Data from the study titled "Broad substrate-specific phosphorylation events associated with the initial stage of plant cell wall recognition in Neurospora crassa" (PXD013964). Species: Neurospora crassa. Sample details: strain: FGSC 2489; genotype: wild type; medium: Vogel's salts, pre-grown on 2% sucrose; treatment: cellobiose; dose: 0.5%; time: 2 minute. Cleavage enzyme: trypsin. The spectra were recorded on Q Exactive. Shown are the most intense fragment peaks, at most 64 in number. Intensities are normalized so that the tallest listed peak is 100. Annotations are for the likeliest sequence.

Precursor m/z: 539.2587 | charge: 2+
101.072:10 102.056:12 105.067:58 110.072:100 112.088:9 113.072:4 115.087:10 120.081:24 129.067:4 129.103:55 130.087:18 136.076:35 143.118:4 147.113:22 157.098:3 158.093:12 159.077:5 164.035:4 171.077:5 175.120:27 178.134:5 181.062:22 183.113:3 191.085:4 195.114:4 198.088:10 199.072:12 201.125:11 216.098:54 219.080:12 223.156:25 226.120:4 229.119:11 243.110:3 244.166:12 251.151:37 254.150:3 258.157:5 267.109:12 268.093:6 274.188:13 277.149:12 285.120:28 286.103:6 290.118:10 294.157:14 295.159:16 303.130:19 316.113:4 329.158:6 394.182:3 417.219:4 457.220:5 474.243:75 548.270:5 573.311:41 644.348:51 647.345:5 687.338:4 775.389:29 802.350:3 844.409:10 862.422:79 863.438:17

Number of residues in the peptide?
11 residues long.

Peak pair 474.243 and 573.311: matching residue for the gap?
The two peaks differ by 99.068; this matches valine (V), residue mass 99.068.

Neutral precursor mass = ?
In daltons, 1076.503, from (m/z − 1.00728) × 2.

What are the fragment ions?
175.12 = y1; 417.22 = y4; 474.24 = y5; 573.31 = y6; 644.35 = y7; 775.39 = y8; 862.42 = y9; 216.10 = b2; 303.13 = b3; 158.09 = y1-NH3; 329.16 = y3-NH3; 457.22 = y5-NH3; 844.41 = y9-H2O; 198.09 = b2-H2O; 199.07 = b2-NH3; 285.12 = b3-H2O; 286.10 = b3-NH3; 129.07 = internal GA; 129.10 = internal VG-CO; 157.10 = internal VG; 191.09 = internal SM-CO; 219.08 = internal SM; 243.11 = internal GAN; 290.12 = internal SMA; 101.07 = imm(Q); 112.09 = imm(R-NH3)

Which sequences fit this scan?
SQSMAVGANGR [very strong, 99%]

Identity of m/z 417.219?
m/z 417.219 is due to y4, that is, the last 4 residues (ANGR), charge 1+.

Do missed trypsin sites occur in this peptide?
Zero missed sites.